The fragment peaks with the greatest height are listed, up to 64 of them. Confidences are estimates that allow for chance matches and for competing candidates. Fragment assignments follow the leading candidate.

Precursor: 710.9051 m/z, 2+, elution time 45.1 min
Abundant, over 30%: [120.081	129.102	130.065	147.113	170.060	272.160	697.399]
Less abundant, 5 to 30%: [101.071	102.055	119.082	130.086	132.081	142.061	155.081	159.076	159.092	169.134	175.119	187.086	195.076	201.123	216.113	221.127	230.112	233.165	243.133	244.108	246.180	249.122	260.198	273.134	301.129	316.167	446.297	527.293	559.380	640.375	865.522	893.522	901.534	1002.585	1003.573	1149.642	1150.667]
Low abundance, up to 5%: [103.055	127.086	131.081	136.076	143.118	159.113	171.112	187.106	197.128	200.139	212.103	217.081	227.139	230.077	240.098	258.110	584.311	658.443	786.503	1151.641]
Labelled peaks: 101.071 imm(Q), 120.081 imm(F), 129.102 y(1)-H2O, 130.086 y(1)-NH3, 131.081 a(2), 147.113 y(1), 159.076 b(2), 260.198 y(2), 272.160 b(3), 446.297 y(4), 559.380 y(5), 658.443 y(6), 786.503 y(7), 901.534 y(8), 1002.585 y(9), 1149.642 y(10)
Hits:
1. TGIFTDQVLSVLK (confidence 99%)
Modified residues: none; Chemical formula: C65H109N15O20; Theoretical neutral mass: 1419.7973 Da; Precursor mass error: -1.2 ppm; Matched intensity: 39%; Precursor neutral mass: 1419.796 Da; Residues whose order the peaks leave open: T1-G2, S10-V11

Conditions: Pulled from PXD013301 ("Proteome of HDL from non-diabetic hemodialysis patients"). Source species: Homo sapiens. Recorded for this sample: material: HDL from plasma; clinical group: hemodialysis, non-diabetic. Proteins were proteolysed with trypsin. The mass spectrometer used for acquisition was Q Exactive.